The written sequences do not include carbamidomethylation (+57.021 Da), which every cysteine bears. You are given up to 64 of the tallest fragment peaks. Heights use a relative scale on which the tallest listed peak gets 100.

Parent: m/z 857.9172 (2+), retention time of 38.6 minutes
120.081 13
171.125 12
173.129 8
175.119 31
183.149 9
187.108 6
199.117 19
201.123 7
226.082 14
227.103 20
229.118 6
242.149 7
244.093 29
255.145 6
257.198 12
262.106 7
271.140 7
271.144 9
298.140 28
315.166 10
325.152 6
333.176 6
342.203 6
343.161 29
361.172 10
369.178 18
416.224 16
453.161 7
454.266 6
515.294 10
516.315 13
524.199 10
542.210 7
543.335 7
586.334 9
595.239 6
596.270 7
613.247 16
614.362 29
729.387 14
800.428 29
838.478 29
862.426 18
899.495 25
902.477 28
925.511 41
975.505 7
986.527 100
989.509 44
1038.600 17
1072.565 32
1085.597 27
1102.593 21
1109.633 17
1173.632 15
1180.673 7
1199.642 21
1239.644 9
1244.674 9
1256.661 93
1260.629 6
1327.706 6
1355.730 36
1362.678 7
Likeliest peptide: EDPEAAISPAM[Oxidation]EGLLR
Certainty: probable
Calculated monoisotopic mass: 1713.8244 Da | Mass error: -2.6 ppm | Backbone bonds with an ion: 6 of 15 | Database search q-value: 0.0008 | Precursor neutral mass: 1713.820 Da
Fragment ions: y9+ (989.509), y9-CH4SO+ (925.511), y1+ (175.119), y8-CH4SO+ (838.478), y8+ (902.477), y10+ (1102.593), y11-CH4SO+ (1109.633), y10-CH4SO+ (1038.600), b6+ (613.247), y11+ (1173.632), b5-H2O+ (524.199), y12+ (1244.674), y12-CH4SO+ (1180.673), b4-H2O+ (453.161), b5+ (542.210), b6-H2O+ (595.239)

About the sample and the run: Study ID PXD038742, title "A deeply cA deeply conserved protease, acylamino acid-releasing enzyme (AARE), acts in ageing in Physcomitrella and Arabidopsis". Experimental condition: organism: Physcomitrella patens. Proteins were proteolysed with trypsin. The mass spectrometer used for acquisition was Q Exactive.